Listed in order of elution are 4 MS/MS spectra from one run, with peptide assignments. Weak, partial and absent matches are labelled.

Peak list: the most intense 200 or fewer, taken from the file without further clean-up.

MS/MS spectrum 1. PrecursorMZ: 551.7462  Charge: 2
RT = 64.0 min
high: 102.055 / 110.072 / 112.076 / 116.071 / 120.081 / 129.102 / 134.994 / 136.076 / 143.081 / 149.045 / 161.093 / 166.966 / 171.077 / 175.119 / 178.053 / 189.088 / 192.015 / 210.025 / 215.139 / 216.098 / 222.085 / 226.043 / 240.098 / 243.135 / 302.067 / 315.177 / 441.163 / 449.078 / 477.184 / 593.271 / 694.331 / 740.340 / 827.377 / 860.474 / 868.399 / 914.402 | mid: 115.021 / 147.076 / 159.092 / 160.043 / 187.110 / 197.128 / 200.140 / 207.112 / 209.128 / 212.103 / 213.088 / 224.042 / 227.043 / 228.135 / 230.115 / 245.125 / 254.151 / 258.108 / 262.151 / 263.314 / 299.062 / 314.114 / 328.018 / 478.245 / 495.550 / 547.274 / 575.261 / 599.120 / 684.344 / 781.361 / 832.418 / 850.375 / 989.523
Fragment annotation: imm(F) at 120.081; a(2) at 161.093; b(2)-H2O at 171.077; y(1) at 175.119; b(2) at 189.088; y(2)-NH3 at 245.125; b(3)-H2O at 258.108; y(2) at 262.151; y(4) at 478.245; y(5)-H2O at 575.261; y(5) at 593.271; y(6) at 740.340; y(7) at 827.377; y(8) at 914.402
Candidate: STSSFS[+27.9949]CLSR (40%)

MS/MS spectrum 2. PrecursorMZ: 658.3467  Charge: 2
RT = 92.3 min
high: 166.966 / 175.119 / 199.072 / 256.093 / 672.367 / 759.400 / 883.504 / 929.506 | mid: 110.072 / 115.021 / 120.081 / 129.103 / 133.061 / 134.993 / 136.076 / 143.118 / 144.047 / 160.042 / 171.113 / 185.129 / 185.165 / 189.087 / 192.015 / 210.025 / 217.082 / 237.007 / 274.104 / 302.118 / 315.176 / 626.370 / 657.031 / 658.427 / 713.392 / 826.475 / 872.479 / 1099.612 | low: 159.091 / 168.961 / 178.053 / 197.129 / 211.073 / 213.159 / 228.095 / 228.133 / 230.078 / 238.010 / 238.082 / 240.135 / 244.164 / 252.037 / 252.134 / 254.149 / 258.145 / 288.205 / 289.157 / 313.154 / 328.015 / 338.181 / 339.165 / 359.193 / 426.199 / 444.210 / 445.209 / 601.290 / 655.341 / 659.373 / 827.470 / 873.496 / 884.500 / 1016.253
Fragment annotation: int(GL-CO) at 143.118; int(GL) at 171.113; y(1) at 175.119; a(2) at 189.087; b(2)-H2O at 199.072; b(2) at 217.082; int(GLG) at 228.133; int(GLS-H2O) at 240.135; b(3)-H2O at 256.093; int(GLS) at 258.145; b(3) at 274.104; y(2) at 288.205; b(5)-H2O at 426.199; b(5) at 444.210; y(6)-NH3 at 655.341; y(6) at 672.367; y(7) at 759.400; y(8) at 872.479; y(9) at 929.506; y(11) at 1099.612
Candidate: DTGLGLSPTAS[+27.9949]LR (50%); or DTGLGLSPT[+27.9949]ASLR (40%)
Source protein: Alpha-2-macroglobulin (A2M, Q7SIH1)
Organism: Bos taurus

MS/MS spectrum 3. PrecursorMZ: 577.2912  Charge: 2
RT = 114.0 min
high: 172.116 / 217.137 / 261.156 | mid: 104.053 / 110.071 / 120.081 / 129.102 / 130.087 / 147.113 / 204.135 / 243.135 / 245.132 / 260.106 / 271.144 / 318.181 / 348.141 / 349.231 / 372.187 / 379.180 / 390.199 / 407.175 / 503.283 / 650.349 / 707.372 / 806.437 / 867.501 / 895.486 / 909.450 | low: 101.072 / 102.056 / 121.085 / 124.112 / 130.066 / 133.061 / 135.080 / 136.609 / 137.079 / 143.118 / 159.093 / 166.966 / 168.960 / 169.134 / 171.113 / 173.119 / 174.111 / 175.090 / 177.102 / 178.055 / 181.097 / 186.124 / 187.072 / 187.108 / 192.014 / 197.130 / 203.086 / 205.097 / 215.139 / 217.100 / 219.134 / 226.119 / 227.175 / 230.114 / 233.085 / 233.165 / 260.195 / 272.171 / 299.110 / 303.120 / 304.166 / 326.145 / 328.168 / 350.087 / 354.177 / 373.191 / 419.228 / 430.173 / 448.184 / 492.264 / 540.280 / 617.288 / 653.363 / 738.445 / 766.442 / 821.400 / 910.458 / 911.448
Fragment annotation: imm(E) at 102.056; imm(M) at 104.053; imm(F) at 120.081; imm(F) 13C at 121.085; y(1)-H2O at 129.102; y(1)-NH3 at 130.087; y(1) at 147.113; int(CV-CO) at 175.090; int(GF-CO) at 177.102; y(2)-H2O at 186.124; int(EG) at 187.072; y(2)-NH3 at 187.108; int(CV) at 203.086; y(2) at 204.135; int(GF) at 205.097; int(LE-CO) at 215.139; int(IC) at 217.100; a(2) at 217.137; int(LE) at 243.135; b(2) at 245.132; int(CVG) at 260.106; y(3) at 261.156; int(VGF) at 304.166; int(GFL) at 318.181; b(3) at 348.141; y(4)-H2O at 372.187; int(ICVG) at 373.191; y(4) at 390.199; int(CVGF) at 407.175; y(5) at 503.283; y(6) at 650.349; y(7) at 707.372; y(8) at 806.437; y(9) at 909.450; y(9) 13C at 910.458
Candidate: MICVGFLEGGK (90%)
Source protein: Trypsin (P00761)
Organism: Sus scrofa

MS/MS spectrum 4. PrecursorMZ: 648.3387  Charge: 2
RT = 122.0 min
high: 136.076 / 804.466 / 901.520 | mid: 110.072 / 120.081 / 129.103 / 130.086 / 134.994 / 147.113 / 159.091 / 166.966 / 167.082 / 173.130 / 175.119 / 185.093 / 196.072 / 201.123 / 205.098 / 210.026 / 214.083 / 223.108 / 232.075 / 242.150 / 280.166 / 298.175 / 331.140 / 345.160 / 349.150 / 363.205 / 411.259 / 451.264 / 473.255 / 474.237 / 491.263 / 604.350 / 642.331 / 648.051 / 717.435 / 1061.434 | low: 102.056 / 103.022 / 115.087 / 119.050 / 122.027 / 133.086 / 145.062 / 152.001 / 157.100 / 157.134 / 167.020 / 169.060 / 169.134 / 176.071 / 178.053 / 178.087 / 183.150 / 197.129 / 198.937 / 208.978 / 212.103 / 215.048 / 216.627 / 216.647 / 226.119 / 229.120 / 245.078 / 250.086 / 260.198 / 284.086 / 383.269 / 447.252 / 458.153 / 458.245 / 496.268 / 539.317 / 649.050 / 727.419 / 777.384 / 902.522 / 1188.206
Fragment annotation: y(1)-H2O at 129.103; y(1)-NH3 at 130.086; imm(Y) at 136.076; b(2) at 145.062; y(1) at 147.113; int(PS-H2O) at 167.082; int(SL-CO) at 173.130; int(PS) at 185.093; int(SL) at 201.123; b(3)-H2O at 214.083; int(QC) at 232.075; int(LQ) at 242.150; y(2) at 260.198; int(PSL-H2O) at 280.166; int(PSL) at 298.175; int(LQC) at 345.160; y(3) at 363.205; int(PSLL) at 411.259; y(8)++ at 451.264; int(LLQC) at 458.245; y(4)-H2O at 473.255; y(4)-NH3 at 474.237; y(4) at 491.263; int(PSLLQ) at 539.317; y(5) at 604.350; int(PSLLQC) at 642.331; y(6) at 717.435; y(7) at 804.466; y(8) at 901.520; y(8) 13C at 902.522
Candidate: GSSYPSLLQCLK (90%)
Source protein: Trypsin (P00761)
Organism: Sus scrofa

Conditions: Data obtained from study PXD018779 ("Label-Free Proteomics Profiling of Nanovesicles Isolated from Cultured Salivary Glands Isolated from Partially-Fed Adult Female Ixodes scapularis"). The biological source of the sample is Ixodes scapularis. Salivary gland culture 24 h in vesicle-free L15C300; vesicles concentrated (300 kDa), sucrose gradient, ultracentrifuged; SDS-PAGE, silver stain, in-gel trypsin/Lys-C digestion, ZipTip; nanoLC C18 180 min gradient, Q Exactive HF DDA. The sample: material: salivary gland extracellular vesicles; time: partially fed adult female, 24 hours ex vivo culture; medium: L15C300 vesicle-free medium; extract: sucrose gradient vesicle fraction. Proteins were cut into peptides with trypsin. Source instrument: Q Exactive HF.